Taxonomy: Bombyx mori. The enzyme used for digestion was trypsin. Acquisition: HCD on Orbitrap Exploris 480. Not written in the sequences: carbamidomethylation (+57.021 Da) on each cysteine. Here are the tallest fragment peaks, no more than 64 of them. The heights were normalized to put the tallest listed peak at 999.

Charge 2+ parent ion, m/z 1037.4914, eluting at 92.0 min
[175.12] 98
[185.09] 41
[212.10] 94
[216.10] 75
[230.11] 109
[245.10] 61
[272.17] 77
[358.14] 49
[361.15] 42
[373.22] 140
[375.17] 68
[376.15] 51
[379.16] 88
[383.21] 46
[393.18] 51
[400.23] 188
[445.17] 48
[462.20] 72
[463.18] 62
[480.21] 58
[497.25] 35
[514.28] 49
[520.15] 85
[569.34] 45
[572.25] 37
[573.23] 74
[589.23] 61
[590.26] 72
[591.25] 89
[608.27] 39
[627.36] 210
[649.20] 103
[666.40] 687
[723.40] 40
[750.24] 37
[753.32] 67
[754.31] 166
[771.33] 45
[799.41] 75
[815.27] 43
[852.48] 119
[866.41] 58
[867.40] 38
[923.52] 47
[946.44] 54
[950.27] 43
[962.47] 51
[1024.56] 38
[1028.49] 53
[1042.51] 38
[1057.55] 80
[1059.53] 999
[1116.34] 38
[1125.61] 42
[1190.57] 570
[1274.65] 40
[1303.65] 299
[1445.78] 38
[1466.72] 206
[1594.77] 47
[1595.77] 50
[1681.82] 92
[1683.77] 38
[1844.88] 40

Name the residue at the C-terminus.
Arginine, R.

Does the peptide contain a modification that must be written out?
Nope.

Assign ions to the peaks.
175.12 is y1 +R | 400.23 is y4 +PGA | 514.28 is y5 +N | 627.36 is y6 +L | 799.41 is y8 +GD | 962.47 is y9 +Y | 1059.53 is y10 +P | 1190.57 is y11 +M | 1303.65 is y12 +I | 1466.72 is y13 +Y | 1594.77 is y14 +Q | 1681.82 is y15 +S | 1844.88 is y16 +Y | 230.11 is b2 +QT | 393.18 is b3 +Y | 480.21 is b4 +S | 608.27 is b5 +Q | 771.33 is b6 +Y | 383.21 is y4-NH3 | 497.25 is y5-NH3 | 1042.51 is y10-NH3 | 212.10 is b2-H2O | 375.17 is b3-H2O | 376.15 is b3-NH3 | 462.20 is b4-H2O | 463.18 is b4-NH3 | 590.26 is b5-H2O | 591.25 is b5-NH3 | 753.32 is b6-H2O | 754.31 is b6-NH3 | 866.41 is b7-H2O | 867.40 is b7-NH3 | 1028.49 is precursor-H2O^2+ | 216.10 is int. SQ | 361.15 is int. YSQ-H2O | 379.16 is int. YSQ | 1595.77 is y14 isotope

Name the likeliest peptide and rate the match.
QTYSQYIMPYGDLNPGAR, probability 99%

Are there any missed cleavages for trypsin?
None were missed.